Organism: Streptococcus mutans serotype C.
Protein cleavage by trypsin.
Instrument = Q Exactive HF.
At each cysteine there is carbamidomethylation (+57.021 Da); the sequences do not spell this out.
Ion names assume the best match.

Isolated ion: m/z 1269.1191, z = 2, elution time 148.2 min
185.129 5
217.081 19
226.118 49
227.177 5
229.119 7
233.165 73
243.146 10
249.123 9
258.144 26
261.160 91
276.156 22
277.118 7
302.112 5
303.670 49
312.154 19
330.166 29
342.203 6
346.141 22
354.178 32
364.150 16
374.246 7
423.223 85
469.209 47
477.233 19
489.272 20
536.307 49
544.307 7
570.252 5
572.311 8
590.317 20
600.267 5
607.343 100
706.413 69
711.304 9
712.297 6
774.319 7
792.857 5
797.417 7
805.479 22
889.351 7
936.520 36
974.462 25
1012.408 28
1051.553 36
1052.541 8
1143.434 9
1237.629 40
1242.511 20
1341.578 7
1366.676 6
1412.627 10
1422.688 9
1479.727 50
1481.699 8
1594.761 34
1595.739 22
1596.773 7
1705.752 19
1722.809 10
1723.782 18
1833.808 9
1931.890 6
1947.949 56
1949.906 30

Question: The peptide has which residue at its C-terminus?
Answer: It is lysine (K).

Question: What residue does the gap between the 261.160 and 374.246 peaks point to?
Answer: The separation is 113.086, consistent with leucine or isoleucine (L/I) at residue mass 113.084.

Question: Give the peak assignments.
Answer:
mz,ion
276.16,y2
423.22,y3
536.31,y4
607.34,y5
706.41,y6
805.48,y7
936.52,y8
1051.55,y9
1237.63,y10
1479.73,y13
1594.76,y14
1722.81,y15
1947.95,y17
974.46,y17++
261.16,b2
374.25,b3
489.27,b4
590.32,b5
258.14,y2-H2O
243.15,b2-H2O
572.31,b5-H2O
797.42,b7-H2O
233.17,a2
185.13,AL internal
217.08,DT internal
226.12,PQ internal
227.18,LL internal
229.12,LD internal
249.12,FE-CO internal
277.12,FE internal
302.11,WD internal
312.15,LDT-H2O internal
330.17,LDT internal
342.20,LLD internal
346.14,DMV internal
354.18,PQQ internal

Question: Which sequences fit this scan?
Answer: FLLDTPQQDGGQWDMVVALFEK
Chance of being right: 99%

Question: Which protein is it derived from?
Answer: Aminopeptidase (pepC, A0AAX1K125), residues 129 to 150.

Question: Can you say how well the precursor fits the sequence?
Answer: Error -2.8 ppm vs. calculated m/z 1269.1227.

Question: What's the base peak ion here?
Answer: Peak m/z 607.343 -> y5: the last 5 residues (ALFEK), charge 1+.

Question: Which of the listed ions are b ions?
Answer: b2, b3, b4 and b5.